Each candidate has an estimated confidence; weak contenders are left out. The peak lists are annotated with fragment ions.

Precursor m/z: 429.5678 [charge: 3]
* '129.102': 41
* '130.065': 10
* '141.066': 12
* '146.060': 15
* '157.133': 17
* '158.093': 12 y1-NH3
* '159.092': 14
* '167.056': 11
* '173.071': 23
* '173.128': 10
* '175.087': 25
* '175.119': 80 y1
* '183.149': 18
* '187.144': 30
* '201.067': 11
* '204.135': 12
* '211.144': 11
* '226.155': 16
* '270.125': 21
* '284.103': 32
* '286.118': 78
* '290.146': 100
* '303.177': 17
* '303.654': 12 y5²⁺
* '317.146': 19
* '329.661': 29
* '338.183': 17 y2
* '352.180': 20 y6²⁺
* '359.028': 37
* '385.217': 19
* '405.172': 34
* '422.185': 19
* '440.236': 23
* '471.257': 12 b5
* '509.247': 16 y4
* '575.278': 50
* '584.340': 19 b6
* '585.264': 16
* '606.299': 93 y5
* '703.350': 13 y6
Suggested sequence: AKAAELPPGNYR, 99%
Elemental formula: C57H91N17O17
Theoretical neutral mass: 1285.6779 Da
Error: +2.9 ppm
Share of listed intensity explained: 28%
Bonds covered: 6 of 11
From protein: Beta-crystallin B1 (CRYBB1, P53674)
Specificity: one end was not made by the enzyme
Order taken from the database: A1-E5, G9-N10

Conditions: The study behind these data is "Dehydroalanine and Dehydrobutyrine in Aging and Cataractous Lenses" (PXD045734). Source species: Homo sapiens. Experimental condition: material: lens fiber cells; extract: urea-insoluble fraction; lens region: cortex. The peptides result from digestion with trypsin. The measurements used Q Exactive as the mass spectrometer and HCD for fragmentation.